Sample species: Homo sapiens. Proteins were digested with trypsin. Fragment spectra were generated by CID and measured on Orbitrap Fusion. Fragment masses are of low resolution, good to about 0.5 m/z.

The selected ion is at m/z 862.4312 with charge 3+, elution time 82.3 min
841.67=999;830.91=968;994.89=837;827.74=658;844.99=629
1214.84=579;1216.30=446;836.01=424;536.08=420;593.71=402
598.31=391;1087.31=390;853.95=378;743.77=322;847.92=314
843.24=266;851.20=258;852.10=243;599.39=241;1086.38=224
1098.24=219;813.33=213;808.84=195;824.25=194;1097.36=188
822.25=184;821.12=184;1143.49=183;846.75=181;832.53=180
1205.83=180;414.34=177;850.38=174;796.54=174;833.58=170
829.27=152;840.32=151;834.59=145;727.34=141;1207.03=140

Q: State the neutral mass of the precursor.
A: It is 2584.272 Da, since (m/z − 1.00728) × 3 gives that value.

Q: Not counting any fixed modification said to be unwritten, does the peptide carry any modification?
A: Yes, this peptide has a TMT 6/10/11-plex tag on the N-terminus and a TMT 6/10/11-plex tag on K13.

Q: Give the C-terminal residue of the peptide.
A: Arginine (R).

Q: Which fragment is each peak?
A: 536.08 y6++; 743.77 y10++; 1086.38 y16++; 1143.49 y17++ +L; 414.34 b2 +[+229.1629]-AL; 727.34 b5 +PSE; 598.31 y4 or b4; 994.89 y14++ or b14++

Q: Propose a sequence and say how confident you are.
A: [+229.1629]-ALPSEDEEGQDDK[+229.1629]DFYLR (confidence 99%)

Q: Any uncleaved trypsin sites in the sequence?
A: 1, C-terminal to K13.

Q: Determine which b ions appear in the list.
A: b2 and b5.

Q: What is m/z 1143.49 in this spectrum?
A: At m/z 1143.49: y17++, corresponding to the last 17 residues (LPSEDEEGQDDKDFYLR), charge 2+.